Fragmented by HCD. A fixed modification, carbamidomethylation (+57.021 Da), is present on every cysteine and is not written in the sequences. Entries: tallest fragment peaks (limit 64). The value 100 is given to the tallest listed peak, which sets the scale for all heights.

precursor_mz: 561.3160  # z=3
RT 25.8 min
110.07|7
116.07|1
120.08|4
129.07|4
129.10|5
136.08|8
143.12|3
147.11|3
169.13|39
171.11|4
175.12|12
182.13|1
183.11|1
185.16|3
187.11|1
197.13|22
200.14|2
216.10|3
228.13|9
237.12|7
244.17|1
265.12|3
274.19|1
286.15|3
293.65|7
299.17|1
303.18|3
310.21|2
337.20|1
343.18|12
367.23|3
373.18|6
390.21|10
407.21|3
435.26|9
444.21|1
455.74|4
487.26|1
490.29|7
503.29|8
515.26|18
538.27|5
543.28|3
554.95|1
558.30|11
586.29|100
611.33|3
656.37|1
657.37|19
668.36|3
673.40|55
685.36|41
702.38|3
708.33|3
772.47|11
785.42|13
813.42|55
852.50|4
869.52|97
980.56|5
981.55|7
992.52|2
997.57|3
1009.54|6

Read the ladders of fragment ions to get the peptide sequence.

The neutral mass is 1680.926 Da for the 3+ precursor at m/z 561.3160.

y ladder (C-terminus first), start = water + proton (19.018):
y1 175.12: +156.10 = R
y2 303.18: +128.06 = Q
y3 390.21: +87.03 = S
y4 503.29: +113.08 = L/I
y6 673.40: +170.11 = a gap that could be A + V, or G + L/I
y7 772.47: +99.07 = V
y8 869.52: +97.05 = P
y9 997.57: +128.05 = Q
Difference between MH+ and the last y ion: 684.36 = a gap, not read here

We read the b series from the N-terminus, starting from a proton (1.007):
b(n) 373.18: +372.17 = perhaps W + W
b(n) 444.21: +71.03 = A
b(n) 515.26: +71.05 = A
b(n) 586.29: +71.03 = A
b(n) 685.36: +99.07 = V
b(n) 813.42: +128.06 = Q
b(n) 1009.54: +196.12 = a gap that could be P + V

Sequence with mass gaps: {372.17}AAAVQPV{170.11}LSQR. I and L are not distinguished.

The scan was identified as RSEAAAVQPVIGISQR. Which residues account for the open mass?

372.17: RSE, 372.176 by calculation
170.11: IG, 170.106 by calculation
The whole peptide comes to 1680.927 Da, against 1680.926 measured.

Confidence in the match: 99%
What each peak is: 175.12 is y1+, 303.18 is y2+, 390.21 is y3+, 503.29 is y4+, 673.40 is y6+, 337.20 is y6++, 772.47 is y7+, 869.52 is y8+, 435.26 is y8++, 997.57 is y9+, 373.18 is b3+, 444.21 is b4+, 515.26 is b5+, 586.29 is b6+, 293.65 is b6++, 685.36 is b7+, 343.18 is b7++, 813.42 is b8+, 407.21 is b8++, 455.74 is b9++, 1009.54 is b10+, 286.15 is y2-NH3+, 543.28 is y5-NH3+, 656.37 is y6-NH3+, 852.50 is y8-NH3+, 980.56 is y9-NH3+, 490.29 is y9-H2O++, 992.52 is b10-NH3+, 487.26 is a5+, 558.30 is a6+, 657.37 is a7+, 785.42 is a8+, 981.55 is a10+, 143.12 is AV-CO internal, 169.13 is PV-CO internal, 171.11 is AV internal, 197.13 is PV internal, 200.14 is VQ-CO internal, 216.10 is SQ internal, 228.13 is VQ internal, 299.17 is AVQ internal, 310.21 is PVI internal, 367.23 is PVIG internal